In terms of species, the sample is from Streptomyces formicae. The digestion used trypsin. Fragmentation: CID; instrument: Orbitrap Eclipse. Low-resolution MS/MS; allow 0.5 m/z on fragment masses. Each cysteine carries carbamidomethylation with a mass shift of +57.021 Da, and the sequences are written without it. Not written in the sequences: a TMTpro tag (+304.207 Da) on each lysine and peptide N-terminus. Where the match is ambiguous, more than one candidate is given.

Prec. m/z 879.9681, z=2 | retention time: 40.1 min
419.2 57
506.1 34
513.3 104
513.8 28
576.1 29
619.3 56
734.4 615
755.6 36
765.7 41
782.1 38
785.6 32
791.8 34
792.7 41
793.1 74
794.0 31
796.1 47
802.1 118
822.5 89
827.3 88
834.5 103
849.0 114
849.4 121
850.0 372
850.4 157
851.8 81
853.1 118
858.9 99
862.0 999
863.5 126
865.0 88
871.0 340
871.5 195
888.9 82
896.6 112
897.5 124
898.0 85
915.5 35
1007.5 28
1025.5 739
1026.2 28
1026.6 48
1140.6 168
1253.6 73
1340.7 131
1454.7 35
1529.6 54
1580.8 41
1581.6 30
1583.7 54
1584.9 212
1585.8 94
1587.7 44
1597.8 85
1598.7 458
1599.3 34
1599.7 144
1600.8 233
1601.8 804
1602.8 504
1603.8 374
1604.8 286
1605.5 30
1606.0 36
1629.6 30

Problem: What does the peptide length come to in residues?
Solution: Residue count: 9.

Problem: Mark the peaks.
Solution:
b1 419.2
y5(2+) 513.3
b3 619.3
b4 734.4
b5 863.5
p-H2O(2+) 871.0
y4 896.6
y5-H2O 1007.5
y5 1025.5
y6 1140.6
y7 1253.6
y8 1340.7
b8 1584.9
b8 13C 1585.8

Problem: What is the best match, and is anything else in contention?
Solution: NSIDECKER - 99%

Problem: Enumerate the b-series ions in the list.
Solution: b1, b3, b4, b5 and b8.

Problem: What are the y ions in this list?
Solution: y4, y5, y6, y7 and y8.